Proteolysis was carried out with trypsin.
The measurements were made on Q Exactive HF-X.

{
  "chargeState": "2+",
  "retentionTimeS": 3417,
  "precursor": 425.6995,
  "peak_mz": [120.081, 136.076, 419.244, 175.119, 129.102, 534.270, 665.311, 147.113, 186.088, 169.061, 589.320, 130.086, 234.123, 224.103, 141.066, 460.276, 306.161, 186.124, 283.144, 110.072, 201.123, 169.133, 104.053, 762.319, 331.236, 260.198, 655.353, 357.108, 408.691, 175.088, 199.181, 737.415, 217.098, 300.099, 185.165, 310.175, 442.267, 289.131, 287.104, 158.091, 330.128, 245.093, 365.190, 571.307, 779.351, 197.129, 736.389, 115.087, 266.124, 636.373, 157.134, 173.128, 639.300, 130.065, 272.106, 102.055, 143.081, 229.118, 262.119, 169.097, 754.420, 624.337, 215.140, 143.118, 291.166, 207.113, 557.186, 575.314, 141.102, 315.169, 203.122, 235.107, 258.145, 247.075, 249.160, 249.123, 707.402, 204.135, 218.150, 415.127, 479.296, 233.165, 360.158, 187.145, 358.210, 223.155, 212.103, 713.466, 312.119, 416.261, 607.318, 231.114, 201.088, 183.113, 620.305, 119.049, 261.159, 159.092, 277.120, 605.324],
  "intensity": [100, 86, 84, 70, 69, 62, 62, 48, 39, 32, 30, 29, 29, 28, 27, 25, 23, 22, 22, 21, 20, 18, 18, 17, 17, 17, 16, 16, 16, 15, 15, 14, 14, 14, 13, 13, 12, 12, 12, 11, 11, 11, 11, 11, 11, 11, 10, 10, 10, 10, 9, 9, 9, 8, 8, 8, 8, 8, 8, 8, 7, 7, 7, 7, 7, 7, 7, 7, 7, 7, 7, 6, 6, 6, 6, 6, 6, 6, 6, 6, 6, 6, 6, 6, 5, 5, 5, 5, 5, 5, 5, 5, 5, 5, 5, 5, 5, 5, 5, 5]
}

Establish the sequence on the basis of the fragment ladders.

The precursor appears at m/z 425.6995 with charge 2+; its neutral mass is 849.384 Da.

The y-ion series, read from the C-terminus, with a start of 19.018 (water plus a proton):
y1 175.119: +156.101 = R
y2 306.161: +131.042 = M
y3 419.244: +113.083 = L/I
y4 534.270: +115.026 = D
y5 665.311: +131.041 = M
y6 779.351: +114.040 = N
Taking the last y ion from MH+ leaves 71.04 = A

The peptide in the match is ANMDLMR, at 849.384 Da by calculation. Caveat: nothing in these steps tells L from I.

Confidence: very strong
Fragment matches: 104.053 -> imm M; 158.091 -> a2; 169.061 -> b2-NH3; 175.119 -> y1; 186.088 -> b2; 289.131 -> a3; 300.099 -> b3-NH3; 306.161 -> y2; 360.158 -> int(MDL); 415.127 -> b4-NH3; 419.244 -> y3; 534.270 -> y4; 665.311 -> y5; 779.351 -> y6